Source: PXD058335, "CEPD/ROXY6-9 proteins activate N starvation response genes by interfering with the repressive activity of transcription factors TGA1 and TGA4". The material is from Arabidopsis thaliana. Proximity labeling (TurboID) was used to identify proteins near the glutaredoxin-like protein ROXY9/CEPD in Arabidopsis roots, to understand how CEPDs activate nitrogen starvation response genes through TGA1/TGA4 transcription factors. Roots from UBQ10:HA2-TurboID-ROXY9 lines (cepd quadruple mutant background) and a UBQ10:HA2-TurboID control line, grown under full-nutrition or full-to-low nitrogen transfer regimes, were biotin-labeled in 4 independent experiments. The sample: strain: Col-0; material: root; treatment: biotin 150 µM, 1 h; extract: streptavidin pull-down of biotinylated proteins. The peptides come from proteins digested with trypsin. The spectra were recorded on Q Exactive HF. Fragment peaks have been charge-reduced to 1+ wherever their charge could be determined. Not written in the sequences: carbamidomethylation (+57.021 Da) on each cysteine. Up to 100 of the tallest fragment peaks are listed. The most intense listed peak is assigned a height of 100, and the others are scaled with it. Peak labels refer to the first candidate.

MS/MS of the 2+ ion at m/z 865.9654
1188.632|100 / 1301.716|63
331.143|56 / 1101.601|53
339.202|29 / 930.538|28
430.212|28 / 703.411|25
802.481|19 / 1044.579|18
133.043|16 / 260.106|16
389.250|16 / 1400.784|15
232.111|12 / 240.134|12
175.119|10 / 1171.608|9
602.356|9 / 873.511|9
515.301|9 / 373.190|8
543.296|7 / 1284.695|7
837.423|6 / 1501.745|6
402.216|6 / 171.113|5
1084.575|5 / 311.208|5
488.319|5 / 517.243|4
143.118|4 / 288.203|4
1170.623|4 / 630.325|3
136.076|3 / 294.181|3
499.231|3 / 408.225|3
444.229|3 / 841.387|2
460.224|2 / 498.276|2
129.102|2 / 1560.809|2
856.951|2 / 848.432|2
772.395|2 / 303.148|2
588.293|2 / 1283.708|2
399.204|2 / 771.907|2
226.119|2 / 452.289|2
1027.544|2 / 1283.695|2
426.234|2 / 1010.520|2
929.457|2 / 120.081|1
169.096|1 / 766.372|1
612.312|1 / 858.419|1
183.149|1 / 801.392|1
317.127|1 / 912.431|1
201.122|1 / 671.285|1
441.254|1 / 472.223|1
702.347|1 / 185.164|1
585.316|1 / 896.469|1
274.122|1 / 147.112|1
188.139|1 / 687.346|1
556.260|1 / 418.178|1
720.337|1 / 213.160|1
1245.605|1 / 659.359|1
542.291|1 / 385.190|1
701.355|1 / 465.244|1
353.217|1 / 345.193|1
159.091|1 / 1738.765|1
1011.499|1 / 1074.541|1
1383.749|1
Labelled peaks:
175.119 y1
288.203 y2
389.250 y3
488.319 y4
602.356 y5
703.411 y6
802.481 y7
873.511 y8
930.538 y9
1044.579 y10
1101.601 y11
1188.632 y12
1301.716 y13
1400.784 y14
1560.809 y15
171.113 b2
331.143 b3
430.212 b4
543.296 b5
630.325 b6
687.346 b7
801.392 b8
858.419 b9
929.457 b10
1027.544 y10-NH3
1084.575 y11-NH3
1170.623 y12-H2O
1171.608 y12-NH3
1283.708 y13-H2O
1284.695 y13-NH3
1383.749 y14-NH3
771.907 y15-H2O 2+
772.395 y15-NH3 2+
612.312 b6-H2O
841.387 b9-NH3
912.431 b10-NH3
1011.499 b11-NH3
143.118 a2
303.148 a3
402.216 a4
515.301 a5
659.359 a7
856.951 prec-H2O 2+
185.164 internal VL-CO
201.122 internal LS
213.160 internal VL
232.111 internal CV-CO
260.106 internal CV
274.122 internal IC
373.190 internal ICV
460.224 internal CVLS
133.043 immonium C(cam)
What it could be:
- GICVLSGNGAVTNVTIR: 99%
Modified residues: only the fixed ones | Elemental formula: C72H127N23O24S | Matched intensity: 83% | Precursor neutral mass: 1729.916 Da